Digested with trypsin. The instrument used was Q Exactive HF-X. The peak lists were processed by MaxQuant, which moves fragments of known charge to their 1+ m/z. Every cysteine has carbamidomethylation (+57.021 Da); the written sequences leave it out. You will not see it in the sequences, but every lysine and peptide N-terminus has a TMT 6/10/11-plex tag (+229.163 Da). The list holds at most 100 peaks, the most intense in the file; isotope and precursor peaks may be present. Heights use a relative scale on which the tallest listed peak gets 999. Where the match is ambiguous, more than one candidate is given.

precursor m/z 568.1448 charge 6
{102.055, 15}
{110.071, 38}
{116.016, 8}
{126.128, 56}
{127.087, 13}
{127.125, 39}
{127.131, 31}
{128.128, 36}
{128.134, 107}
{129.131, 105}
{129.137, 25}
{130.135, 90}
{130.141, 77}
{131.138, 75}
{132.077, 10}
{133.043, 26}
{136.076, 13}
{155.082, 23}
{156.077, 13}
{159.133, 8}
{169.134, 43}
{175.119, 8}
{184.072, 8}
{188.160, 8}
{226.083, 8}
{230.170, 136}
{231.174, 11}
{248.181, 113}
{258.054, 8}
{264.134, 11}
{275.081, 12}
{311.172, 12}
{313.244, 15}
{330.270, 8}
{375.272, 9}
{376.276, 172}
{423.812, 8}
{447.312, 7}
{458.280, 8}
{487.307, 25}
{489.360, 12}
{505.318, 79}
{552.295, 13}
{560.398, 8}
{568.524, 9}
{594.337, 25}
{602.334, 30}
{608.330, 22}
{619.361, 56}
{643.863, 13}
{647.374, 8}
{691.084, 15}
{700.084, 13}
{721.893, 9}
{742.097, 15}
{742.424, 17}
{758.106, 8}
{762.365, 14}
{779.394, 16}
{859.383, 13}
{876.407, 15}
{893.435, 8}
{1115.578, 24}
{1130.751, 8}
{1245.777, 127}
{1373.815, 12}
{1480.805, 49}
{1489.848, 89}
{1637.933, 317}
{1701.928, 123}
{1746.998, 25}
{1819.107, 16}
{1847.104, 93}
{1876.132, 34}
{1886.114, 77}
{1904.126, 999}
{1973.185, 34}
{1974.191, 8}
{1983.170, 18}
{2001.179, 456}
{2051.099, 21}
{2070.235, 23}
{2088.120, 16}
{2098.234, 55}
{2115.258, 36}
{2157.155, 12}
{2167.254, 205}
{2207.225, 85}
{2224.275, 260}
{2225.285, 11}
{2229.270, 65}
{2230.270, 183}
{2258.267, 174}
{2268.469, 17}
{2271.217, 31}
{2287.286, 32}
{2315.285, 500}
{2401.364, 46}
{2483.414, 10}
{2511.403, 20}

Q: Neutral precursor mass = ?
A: Subtract 1.00728 from the m/z and multiply the result by 6: 3402.825 Da.

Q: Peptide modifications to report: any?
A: No.

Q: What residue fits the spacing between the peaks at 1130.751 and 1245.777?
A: gap=115.026; residue=aspartate (D); residue mass=115.027

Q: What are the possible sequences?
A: KKGEDEDKGPPCGPVNCNEK (99%)

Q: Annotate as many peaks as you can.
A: 1904.126 = b9; 2315.285 = b13; 2001.179 = b10; 2230.270 = a12; 2258.267 = b12; 376.276 = y1; 230.170 = tag ion; 1245.777 = b5; 128.134 = reporter; 129.131 = reporter; 1847.104 = b8; 130.135 = reporter; 1489.848 = b7; 505.318 = y2; 130.141 = reporter; 1886.114 = b9-H2O; 131.138 = reporter; 619.361 = y3; 126.128 = reporter; 2098.234 = b11; 127.125 = reporter; 128.128 = reporter; 1876.132 = a9; 1973.185 = a10; 2287.286 = a13; 127.131 = reporter; 602.334 = y3-NH3; 133.043 = imm C(cam); 487.307 = y2-H2O; 129.137 = reporter; 2070.235 = a11; 155.082 = int(GP); 2511.403 = b15; 1983.170 = b10-H2O; 779.394 = y4; 1819.107 = a8; 876.407 = y5-NH3; 102.055 = imm E; 762.365 = y4-NH3; 127.087 = int(GP-CO); 700.084 = b11 3+; 311.172 = int(PVN); 275.081 = int(NC); 231.174 = tag ion isotope; 2483.414 = a15; 1974.191 = a10 isotope; 893.435 = y5; 1130.751 = b4

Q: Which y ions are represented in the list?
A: y1, y2, y3, y4 and y5.

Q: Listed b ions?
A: b4, b5, b7, b8, b9, b10, b11, b12, b13 and b15.